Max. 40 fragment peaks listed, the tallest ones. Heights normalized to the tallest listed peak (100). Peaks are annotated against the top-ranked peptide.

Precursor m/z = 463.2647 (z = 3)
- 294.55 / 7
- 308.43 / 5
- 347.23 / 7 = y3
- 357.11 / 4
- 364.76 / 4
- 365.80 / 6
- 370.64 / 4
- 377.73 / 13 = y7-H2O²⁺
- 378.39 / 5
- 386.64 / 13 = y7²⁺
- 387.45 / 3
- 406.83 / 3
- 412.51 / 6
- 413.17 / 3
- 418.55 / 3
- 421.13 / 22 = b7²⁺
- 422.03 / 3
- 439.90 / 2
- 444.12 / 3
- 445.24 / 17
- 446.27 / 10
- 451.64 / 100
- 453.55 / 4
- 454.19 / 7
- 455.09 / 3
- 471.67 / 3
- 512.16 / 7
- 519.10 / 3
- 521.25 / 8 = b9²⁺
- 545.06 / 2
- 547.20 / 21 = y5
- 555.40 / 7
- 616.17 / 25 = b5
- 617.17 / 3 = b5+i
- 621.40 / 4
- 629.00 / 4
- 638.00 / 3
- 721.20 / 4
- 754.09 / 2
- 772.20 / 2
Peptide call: LFHFAPQTVISK
Chance of being right: 99%
Modified residues: none
Calculated monoisotopic mass: 1386.7660 Da
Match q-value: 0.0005
Protein match: Glycosyl transferase family 2 (C8U37_102138, A0A2T5IQD1)
Protein's organism: Trichococcus patagoniensis

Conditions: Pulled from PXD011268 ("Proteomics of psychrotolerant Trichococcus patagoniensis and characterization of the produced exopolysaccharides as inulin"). Species: Trichococcus patagoniensis. Sample details: strain: DSM 18806T; material: cells; treatment: growth at 30 °C; extract: French press lysate, in-gel tryptic digest; fraction: gel slice c. Protease for the digest: trypsin. These are CID spectra acquired on LTQ Orbitrap. Fragments were measured at unit resolution, so match them within 0.5 m/z.